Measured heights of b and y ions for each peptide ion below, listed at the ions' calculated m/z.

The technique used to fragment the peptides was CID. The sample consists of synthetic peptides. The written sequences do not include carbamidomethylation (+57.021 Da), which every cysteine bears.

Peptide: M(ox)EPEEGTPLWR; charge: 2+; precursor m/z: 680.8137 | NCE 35
277.085,2000 b(2) / 361.198,600 y(2) / 374.138,100 b(3) / 474.282,100 y(3) / 503.181,500 b(4) / 542.775,5098 y(9)++ /
571.335,4099 y(4) / 607.296,100 y(10)++ / 632.223,1100 b(5) / 672.383,2200 y(5) / 729.404,2800 y(6) / 790.292,1801 b(7) /
858.447,1000 y(7) / 987.489,200 y(8) / 1000.429,300 b(9) / 1084.542,10000 y(9) / 1186.509,600 b(10) / 1213.585,100 y(10)

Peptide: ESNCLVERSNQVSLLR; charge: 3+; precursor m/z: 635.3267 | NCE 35
201.147,244 y(3)++ / 217.082,122 b(2) / 244.663,366 y(4)++ / 288.203,610 y(2) / 294.197,122 y(5)++ / 331.125,366 b(3) /
358.227,610 y(6)++ / 401.287,854 y(3) / 415.248,488 y(7)++ / 458.764,488 y(8)++ / 488.319,6221 y(4) / 491.155,366 b(4) /
494.729,2561 b(8)++ / 536.815,3416 y(9)++ / 538.245,854 b(9)++ / 587.388,5732 y(5) / 595.267,1342 b(10)++ / 601.336,9634 y(10)++ /
604.240,1830 b(5) / 650.870,10000 y(11)++ / 659.296,2073 b(11)++ / 703.308,732 b(6) / 707.412,5122 y(12)++ / 708.830,2317 b(12)++ /
715.446,1951 y(6) / 752.346,854 b(13)++ / 787.428,1951 y(13)++ / 808.888,610 b(14)++ / 829.489,854 y(7) / 832.351,610 b(7) /
844.449,1586 y(14)++ / 865.431,732 b(15)++ / 887.965,854 y(15)++ / 916.521,610 y(8) / 1075.484,244 b(9) / 1300.733,122 y(11)

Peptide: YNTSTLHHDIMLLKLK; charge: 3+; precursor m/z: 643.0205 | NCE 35
260.197,200 y(2) / 278.114,900 b(2) / 373.254,200 y(6)++ / 379.161,300 b(3) / 388.292,100 y(3) / 429.796,400 y(7)++ /
466.193,200 b(4) / 477.725,200 b(8)++ / 487.309,200 y(8)++ / 501.376,400 y(4) / 535.239,700 b(9)++ / 555.839,500 y(9)++ /
567.241,700 b(5) / 591.781,700 b(10)++ / 614.460,2100 y(5) / 624.368,6802 y(10)++ / 657.301,400 b(11)++ / 680.325,400 b(6) /
713.843,400 b(12)++ / 731.434,1000 y(12)++ / 745.500,1000 y(6) / 770.385,300 b(13)++ / 774.950,3501 y(13)++ / 817.384,400 b(7) /
825.474,10000 y(14)++ / 834.432,400 b(14)++ / 858.585,600 y(7) / 882.495,2500 y(15)++ / 890.974,500 b(15)++ / 954.443,100 b(8) /
973.611,300 y(8) / 1069.470,100 b(9) / 1110.670,100 y(9)

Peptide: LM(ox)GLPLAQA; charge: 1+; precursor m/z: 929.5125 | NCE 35
289.151,200 y(3) / 318.148,200 b(3) / 431.232,300 b(4) / 499.287,10000 y(5) / 528.285,400 b(5) / 612.372,300 y(6) /
641.369,2200 b(6) / 669.393,900 y(7) / 712.406,4500 b(7) / 816.428,100 y(8) / 840.465,6001 b(8)

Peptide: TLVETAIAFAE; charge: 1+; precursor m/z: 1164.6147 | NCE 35
550.287,100 y(5) / 615.335,800 b(6) / 621.324,100 y(6) / 722.372,300 y(7) / 728.419,1600 b(7) / 799.456,3999 b(8) /
851.415,200 y(8) / 946.524,8701 b(9) / 1017.562,10000 b(10)

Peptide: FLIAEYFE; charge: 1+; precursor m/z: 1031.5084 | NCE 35
295.129,200 y(2) / 374.244,400 b(3) / 445.281,400 b(4) / 458.192,700 y(3) / 574.324,2600 b(5) / 587.235,900 y(4) /
658.272,1700 y(5) / 737.387,9502 b(6) / 771.356,5801 y(6) / 884.440,10000 y(7)

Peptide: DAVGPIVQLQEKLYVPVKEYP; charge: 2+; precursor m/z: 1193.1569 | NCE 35
536.271,1100 y(4) / 553.298,200 b(6) / 618.355,500 y(10)++ / 635.340,300 y(5) / 652.366,600 b(7) / 732.393,5000 y(6) /
777.930,200 b(14)++ / 780.425,300 b(8) / 803.448,200 y(13)++ / 831.461,900 y(7) / 867.477,300 y(14)++ / 875.991,400 b(16)++ /
893.509,500 b(9) / 917.011,600 y(15)++ / 973.554,200 y(16)++ / 989.572,300 b(18)++ / 994.524,500 y(8) / 1021.568,1300 b(10) /
1050.591,2400 y(18)++ / 1054.094,3301 b(19)++ / 1100.125,900 y(19)++ / 1107.609,900 y(9) / 1135.625,9600 b(20)++ / 1150.610,800 b(11) /
1235.703,600 y(10) / 1278.705,300 b(12) / 1364.746,500 y(11) / 1391.789,800 b(13) / 1492.805,400 y(12) / 1554.853,1400 b(14) /
1605.889,600 y(13) / 1653.921,10000 b(15) / 1733.947,500 y(14) / 1833.016,400 y(15) / 1850.042,600 b(17)